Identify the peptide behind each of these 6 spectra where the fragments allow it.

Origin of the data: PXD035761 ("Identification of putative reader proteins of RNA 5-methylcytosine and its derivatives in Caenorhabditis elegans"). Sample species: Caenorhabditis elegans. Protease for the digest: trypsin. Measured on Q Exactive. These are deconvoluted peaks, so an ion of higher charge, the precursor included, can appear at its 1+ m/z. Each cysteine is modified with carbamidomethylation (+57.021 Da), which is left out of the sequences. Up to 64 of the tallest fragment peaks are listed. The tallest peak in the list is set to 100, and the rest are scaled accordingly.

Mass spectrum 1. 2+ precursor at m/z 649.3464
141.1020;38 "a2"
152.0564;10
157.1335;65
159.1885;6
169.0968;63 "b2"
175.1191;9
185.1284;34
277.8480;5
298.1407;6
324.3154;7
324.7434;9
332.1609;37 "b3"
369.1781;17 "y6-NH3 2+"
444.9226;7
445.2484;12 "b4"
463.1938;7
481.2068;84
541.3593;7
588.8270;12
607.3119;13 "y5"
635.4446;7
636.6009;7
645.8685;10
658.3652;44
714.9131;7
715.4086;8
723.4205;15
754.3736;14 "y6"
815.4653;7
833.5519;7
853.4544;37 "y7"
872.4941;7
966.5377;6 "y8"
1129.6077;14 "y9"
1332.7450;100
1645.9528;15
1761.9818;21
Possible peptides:
1) PAYIVFSELMK 0.99
Bonds covered: 5 of 10
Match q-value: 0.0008
Observed mass: 1296.678 Da
Stretches of unproven order: P1-A2, S7-K11

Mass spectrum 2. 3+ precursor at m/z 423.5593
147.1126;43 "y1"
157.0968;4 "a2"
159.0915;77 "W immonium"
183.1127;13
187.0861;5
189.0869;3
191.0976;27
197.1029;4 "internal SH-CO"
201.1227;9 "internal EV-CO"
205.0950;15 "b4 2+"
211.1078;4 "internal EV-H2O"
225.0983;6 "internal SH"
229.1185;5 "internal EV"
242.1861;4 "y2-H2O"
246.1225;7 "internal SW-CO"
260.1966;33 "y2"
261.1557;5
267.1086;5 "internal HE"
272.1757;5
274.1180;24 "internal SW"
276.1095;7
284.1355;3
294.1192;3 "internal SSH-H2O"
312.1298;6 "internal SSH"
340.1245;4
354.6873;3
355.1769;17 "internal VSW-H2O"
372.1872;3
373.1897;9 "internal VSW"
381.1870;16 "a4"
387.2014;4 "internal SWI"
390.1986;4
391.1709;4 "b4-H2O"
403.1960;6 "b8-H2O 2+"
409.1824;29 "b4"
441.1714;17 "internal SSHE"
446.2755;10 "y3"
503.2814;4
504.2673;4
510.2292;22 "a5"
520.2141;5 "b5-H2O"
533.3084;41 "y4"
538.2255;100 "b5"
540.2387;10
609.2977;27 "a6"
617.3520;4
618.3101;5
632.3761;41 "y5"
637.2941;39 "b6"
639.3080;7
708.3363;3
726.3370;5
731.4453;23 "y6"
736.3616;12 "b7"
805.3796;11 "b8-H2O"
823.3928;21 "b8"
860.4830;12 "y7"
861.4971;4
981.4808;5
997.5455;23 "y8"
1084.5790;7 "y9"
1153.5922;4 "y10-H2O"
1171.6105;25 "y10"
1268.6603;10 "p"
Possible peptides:
1) PSSHEVVSWIK 0.99
Bonds covered: 10 of 10
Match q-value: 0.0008
Observed mass: 1267.656 Da
Stretches of unproven order: none

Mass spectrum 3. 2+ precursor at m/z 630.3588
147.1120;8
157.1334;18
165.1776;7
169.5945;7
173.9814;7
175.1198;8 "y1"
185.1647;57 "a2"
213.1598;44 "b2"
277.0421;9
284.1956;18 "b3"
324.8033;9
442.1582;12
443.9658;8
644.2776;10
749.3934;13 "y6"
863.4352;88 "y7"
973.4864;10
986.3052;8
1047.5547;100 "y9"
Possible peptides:
1) IVALNAQN[Deamidated]FLR 0.65
2) IVALNAQ[Deamidated]NFLR 0.30
Observed mass: 1258.703 Da

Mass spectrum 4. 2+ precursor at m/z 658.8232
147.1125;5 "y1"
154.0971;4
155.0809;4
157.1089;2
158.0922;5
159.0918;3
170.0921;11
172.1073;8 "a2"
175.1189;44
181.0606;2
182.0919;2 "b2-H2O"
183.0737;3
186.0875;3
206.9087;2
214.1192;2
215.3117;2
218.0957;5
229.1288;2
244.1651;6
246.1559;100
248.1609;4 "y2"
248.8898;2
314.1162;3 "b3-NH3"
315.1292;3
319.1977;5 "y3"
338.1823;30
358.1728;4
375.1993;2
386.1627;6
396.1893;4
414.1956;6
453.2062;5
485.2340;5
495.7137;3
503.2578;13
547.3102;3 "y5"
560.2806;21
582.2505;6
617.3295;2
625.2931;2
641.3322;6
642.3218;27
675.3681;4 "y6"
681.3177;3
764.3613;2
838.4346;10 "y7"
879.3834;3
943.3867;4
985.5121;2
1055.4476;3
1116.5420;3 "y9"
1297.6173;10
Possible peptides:
1) QAMFYQEVATK isolated at M+1 0.98
Bonds covered: 7 of 10
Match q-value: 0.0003
Observed mass: 1315.632 Da (M+1 peak)
Stretches of unproven order: Q1-A2, M3-F4, E7-V8

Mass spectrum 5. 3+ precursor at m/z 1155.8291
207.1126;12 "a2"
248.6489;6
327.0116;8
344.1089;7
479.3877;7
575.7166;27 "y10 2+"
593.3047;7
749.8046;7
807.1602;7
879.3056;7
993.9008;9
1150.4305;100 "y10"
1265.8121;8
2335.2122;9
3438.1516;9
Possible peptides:
1) SFLPITYLTNNVDNNDFESMPGDDDMSEER 0.60
Observed mass: 3464.465 Da

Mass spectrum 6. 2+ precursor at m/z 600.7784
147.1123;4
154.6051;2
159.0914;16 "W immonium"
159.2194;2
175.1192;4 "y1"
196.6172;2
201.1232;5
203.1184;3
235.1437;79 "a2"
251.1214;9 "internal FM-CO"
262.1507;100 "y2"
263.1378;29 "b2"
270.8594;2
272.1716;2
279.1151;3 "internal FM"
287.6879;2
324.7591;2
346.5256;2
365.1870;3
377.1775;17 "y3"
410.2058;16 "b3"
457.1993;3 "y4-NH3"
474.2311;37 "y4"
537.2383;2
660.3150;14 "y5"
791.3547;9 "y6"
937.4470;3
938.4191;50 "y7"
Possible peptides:
1) YVFMWPN[Deamidated]SR 0.99
Bonds covered: 7 of 8
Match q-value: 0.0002
Observed mass: 1199.542 Da
Stretches of unproven order: Y1-V2